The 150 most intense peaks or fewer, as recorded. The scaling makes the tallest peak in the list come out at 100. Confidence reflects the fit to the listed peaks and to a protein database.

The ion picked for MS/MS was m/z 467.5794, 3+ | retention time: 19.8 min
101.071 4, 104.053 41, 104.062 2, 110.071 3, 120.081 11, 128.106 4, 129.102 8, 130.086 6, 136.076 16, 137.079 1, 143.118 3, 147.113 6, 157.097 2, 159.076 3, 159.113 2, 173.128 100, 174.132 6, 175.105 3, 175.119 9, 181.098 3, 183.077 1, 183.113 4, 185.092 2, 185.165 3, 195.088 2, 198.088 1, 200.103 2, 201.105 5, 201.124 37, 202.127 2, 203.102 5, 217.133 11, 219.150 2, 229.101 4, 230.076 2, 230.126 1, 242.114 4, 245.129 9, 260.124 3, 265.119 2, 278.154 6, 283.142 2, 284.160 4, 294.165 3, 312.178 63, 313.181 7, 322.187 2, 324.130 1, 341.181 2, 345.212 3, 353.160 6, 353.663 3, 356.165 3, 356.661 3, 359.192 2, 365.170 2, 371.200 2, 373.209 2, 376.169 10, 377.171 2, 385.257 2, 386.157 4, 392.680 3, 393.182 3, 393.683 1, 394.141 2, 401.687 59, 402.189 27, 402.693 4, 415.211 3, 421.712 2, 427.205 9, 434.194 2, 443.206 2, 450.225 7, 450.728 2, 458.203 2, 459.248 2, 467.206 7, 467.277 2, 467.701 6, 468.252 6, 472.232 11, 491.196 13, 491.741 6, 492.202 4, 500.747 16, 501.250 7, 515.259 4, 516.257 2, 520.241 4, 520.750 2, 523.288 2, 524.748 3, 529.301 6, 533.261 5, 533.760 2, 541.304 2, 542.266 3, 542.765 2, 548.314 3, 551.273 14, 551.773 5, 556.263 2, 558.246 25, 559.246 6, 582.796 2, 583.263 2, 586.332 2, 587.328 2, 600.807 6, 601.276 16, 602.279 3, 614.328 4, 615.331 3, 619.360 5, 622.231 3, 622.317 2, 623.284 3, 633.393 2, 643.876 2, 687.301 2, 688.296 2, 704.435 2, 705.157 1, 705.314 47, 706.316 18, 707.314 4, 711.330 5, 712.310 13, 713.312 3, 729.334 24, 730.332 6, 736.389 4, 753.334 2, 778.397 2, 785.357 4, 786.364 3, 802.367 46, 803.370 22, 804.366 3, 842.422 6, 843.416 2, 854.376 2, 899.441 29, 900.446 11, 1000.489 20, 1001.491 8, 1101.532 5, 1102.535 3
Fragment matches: 147.113 [y1 +K], 278.154 [y2 +M], 415.211 [y3 +H], 472.232 [y4 +G], 601.276 [y5 +E], 729.334 [y6 +Q], 365.170 [y6++], 842.422 [y7 +I], 421.712 [y7++], 899.441 [y8 +G], 450.225 [y8++], 1000.489 [y9 +T], 500.747 [y9++], 1101.532 [y10 +T], 551.273 [y10++], 600.807 [y11++ +V], 201.124 [b2 +SL], 129.102 [y1-H2O], 130.086 [y1-NH3], 583.263 [y5-H2O], 711.330 [y6-H2O], 712.310 [y6-NH3], 356.165 [y6-H2O++], 356.661 [y6-NH3++], 491.741 [y9-H2O++], 542.266 [y10-H2O++], 183.113 [b2-H2O], 541.304 [b6-H2O], 173.128 [a2], 159.076 [internal TG], 185.092 [internal TT-H2O], 195.088 [internal GH], 203.102 [internal TT], 242.114 [internal TTG-H2O], 260.124 [internal TTG], 324.130 [internal EGH], 359.192 [internal VTTG], 373.209 [internal TTGI], 101.071 [imm Q], 104.053 [imm M], 110.071 [imm H], 174.132 [a2 M+1], 202.127 [b2 M+1], 450.728 [y8++ M+1], 501.250 [y9++ M+1], 542.765 [y10-H2O++ M+1], 551.773 [y10++ M+1], 602.279 [y5 M+1], 713.312 [y6-NH3 M+1], 730.332 [y6 M+1], 900.446 [y8 M+1], 1001.491 [y9 M+1], 1102.535 [y10 M+1]
Call: SLVTTGIQEGHMK
Estimated confidence: 99%
PTMs: none
Formula: C59H101N17O20S
Mass error: +2.4 ppm
Matched intensity: 44%
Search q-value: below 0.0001
From protein: 3-hydroxy-3-methylglutaryl coenzyme A reductase (Celly_0794, F0RCE9)
Species: Cellulophaga lytica
Residues the ladder does not order: S1-L2
Looks chimeric with: MPFMDHR, 2+, precursor 467.21. Ions: 175.119 [y1], 229.101 [b2], 312.178 [y2], 376.169 [b3], 427.205 [y3], 558.246 [y4], 705.314 [y5], 802.367 [y6]

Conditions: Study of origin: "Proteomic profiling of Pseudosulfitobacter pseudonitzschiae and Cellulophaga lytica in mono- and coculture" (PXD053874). The study's record names Cellulophaga lytica and Pseudosulfitobacter pseudonitzschiae. Recorded for this sample: material: cells from agar colonies; medium: RMAR agar (1.2% agar). Proteolysis was carried out with trypsin. Data were collected with HCD fragmentation on Orbitrap Exploris 480.